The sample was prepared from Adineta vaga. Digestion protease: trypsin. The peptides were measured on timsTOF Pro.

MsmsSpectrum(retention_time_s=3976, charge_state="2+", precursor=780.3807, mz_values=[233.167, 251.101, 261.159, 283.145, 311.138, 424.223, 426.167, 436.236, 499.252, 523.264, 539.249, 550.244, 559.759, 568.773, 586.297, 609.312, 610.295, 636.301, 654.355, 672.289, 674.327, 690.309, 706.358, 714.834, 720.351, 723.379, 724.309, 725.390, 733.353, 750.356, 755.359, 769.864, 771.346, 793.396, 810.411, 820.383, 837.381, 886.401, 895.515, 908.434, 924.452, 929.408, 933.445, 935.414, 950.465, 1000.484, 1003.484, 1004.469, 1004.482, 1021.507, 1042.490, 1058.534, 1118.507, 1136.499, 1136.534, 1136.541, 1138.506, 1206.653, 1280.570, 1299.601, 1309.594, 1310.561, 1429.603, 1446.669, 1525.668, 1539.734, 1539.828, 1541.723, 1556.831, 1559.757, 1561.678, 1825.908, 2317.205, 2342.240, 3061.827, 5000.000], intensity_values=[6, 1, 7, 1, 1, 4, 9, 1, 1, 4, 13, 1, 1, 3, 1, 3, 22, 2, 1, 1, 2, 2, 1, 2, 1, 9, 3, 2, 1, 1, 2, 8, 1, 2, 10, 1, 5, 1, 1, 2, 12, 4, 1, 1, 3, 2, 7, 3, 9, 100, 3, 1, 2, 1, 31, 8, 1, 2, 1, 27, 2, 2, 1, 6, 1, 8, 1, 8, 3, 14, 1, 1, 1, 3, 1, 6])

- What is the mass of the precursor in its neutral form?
  With 1.00728 as the proton mass, (m/z − 1.00728) × 2 = 1558.747 Da.

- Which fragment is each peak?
  y3: 436.236
y4: 523.264
y5: 610.295
y6: 723.379
y7: 810.411
y8: 924.452
y9: 1021.507
y10: 1136.534
y10++: 568.773
y11: 1299.601
y12: 1446.669
b2: 261.159
b3: 424.223
b4: 539.249
b5: 636.301
b6: 750.356
b7: 837.381
b8: 950.465
y6-NH3: 706.358
y7-NH3: 793.396
y9-H2O: 1003.484
y9-NH3: 1004.482
y10-H2O: 1118.507
y10-H2O++: 559.759
y12-H2O++: 714.834
b8-NH3: 933.445
a2: 233.167
p: 1559.757
FY-CO internal: 283.145
FY internal: 311.138
FYD internal: 426.167
PNSLS internal: 499.252

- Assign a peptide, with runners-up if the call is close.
  LFYDPNSLSSFNR 99%